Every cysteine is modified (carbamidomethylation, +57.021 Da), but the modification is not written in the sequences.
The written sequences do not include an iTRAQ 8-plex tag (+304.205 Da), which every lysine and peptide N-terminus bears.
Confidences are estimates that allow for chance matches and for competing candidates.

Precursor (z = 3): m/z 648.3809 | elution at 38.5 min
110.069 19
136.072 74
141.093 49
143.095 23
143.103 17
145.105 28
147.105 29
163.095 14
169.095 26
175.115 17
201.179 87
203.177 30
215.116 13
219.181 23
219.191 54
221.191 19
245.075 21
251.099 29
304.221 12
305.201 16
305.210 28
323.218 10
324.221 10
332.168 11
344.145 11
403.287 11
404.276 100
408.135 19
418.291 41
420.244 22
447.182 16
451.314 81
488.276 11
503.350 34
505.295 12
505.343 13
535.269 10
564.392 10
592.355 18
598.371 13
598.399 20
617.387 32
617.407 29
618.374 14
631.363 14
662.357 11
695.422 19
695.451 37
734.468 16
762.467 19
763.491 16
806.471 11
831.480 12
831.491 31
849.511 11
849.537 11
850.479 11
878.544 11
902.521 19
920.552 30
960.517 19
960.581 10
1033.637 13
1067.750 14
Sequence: LSSGLSALSQPFK
Match confidence: secure
Chemical formula: C74[13C]14H147N21[15N]2O25
Monoisotopic mass: 1942.1349 Da
Precursor error: -7.2 ppm
Share of listed intensity explained: 23%
Measured neutral mass: 1942.121 Da
Residues the ladder does not order: G4-L5, S9-Q10
Annotation:
y1+	451.31
y2+	598.40
y3+	695.45
b1+	418.29
b3+	592.36
b5+	762.47
b6+	849.51
b7+	920.55
b8+	1033.64
y4-NH3+	806.47
b4-H2O+	631.36
b6-H2O+	831.49
b7-H2O+	902.52

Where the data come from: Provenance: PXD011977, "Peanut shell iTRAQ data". The sample originates from Arachis hypogaea. Recorded for this sample: run type: fraction series; material: shell; extract: high-pH reversed-phase peptide fraction; itraq channels: mixed treatment conditions. Digestion of the proteins employed trypsin. Instrument = TripleTOF 5600.